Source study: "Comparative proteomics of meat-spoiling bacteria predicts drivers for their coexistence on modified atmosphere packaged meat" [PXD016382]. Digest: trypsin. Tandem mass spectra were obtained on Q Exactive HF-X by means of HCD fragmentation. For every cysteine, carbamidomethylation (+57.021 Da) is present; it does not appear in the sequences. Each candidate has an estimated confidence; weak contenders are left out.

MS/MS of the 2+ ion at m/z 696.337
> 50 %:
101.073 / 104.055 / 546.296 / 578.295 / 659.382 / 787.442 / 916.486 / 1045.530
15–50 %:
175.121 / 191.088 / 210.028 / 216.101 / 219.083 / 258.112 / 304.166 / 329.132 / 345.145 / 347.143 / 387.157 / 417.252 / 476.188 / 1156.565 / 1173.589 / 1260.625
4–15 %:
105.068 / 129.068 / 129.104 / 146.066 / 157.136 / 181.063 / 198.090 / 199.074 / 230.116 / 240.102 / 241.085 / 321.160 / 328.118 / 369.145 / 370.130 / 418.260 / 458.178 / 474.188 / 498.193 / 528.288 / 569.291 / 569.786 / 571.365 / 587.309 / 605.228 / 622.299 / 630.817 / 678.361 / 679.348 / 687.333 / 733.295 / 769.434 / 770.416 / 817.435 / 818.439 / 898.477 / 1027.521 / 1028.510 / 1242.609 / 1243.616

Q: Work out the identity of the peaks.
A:
101.073	Imm-Q
104.055	Imm-M
175.121	y1
191.088	a2
198.090	internal SQ-H2O
216.101	internal SQ
219.083	b2
230.116	internal QE-CO
240.102	internal QE-H2O
258.112	internal QE
304.166	y2
329.132	b3-H2O
345.145	internal SQE
347.143	b3
369.145	internal QEE-H2O
387.157	internal QEE
417.252	y3
458.178	b4-H2O
474.188	internal SQEE
476.188	b4
528.288	y4-H2O
546.296	y4
578.295	y9-H2O 2+
605.228	b5
622.299	y10-NH3 2+
630.817	y10 2+
659.382	y5
687.333	precursor-H2O 2+
733.295	b6
769.434	y6-H2O
770.416	y6-NH3
787.442	y6
898.477	y7-H2O
916.486	y7
1027.521	y8-H2O
1028.510	y8-NH3
1045.530	y8
1156.565	y9-NH3
1173.589	y9
1242.609	y10-H2O
1243.616	y10-H2O 13C
1260.625	y10

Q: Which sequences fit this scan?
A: MSQEEQIEIER
Probability correct: 0.99

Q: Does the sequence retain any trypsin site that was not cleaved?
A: There are none.

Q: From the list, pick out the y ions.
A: y1, y2, y3, y4, y5, y6, y7, y8, y9 and y10.